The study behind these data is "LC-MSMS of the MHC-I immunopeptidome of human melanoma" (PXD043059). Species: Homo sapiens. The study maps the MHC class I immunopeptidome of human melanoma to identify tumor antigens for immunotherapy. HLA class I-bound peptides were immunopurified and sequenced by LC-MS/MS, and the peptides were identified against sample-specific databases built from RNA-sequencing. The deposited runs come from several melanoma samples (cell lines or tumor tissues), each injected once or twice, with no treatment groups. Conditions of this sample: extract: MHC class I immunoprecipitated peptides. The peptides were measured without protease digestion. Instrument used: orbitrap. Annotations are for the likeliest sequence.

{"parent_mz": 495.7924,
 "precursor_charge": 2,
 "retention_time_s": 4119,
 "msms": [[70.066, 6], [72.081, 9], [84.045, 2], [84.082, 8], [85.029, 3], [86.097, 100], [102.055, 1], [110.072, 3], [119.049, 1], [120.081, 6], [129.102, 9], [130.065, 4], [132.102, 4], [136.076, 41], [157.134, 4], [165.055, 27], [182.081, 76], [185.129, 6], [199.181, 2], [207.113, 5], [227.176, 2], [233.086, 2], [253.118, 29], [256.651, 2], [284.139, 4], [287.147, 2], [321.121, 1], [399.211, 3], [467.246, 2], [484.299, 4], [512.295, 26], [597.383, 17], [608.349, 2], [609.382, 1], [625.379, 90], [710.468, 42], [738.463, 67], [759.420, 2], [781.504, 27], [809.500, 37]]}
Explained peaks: 182.08 is y_1 +Y, 253.12 is y_2 +A, 399.21 is b_4, 512.30 is b_5 +L, 256.65 is b_5²⁺, 625.38 is b_6 +L, 738.46 is b_7 +L, 809.50 is b_8 +A, 608.35 is b_6-NH3, 484.30 is a_5, 597.38 is a_6, 710.47 is a_7, 781.50 is a_8, 157.13 is LA-CO internal, 185.13 is LA internal, 199.18 is LL-CO internal, 227.18 is LL internal, 84.05 is immonium Q-NH3, 86.10 is immonium L/I, 136.08 is immonium Y
Best hit: RGQGLLLAY (confidence 99%)
Mods: none; Elemental formula: C45H75N13O12; Monoisotopic mass: 989.5658 Da; Explained intensity: 85%; Bond coverage: 5 of 8; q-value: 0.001; Species: Homo sapiens; Stretches of unproven order: R1-G4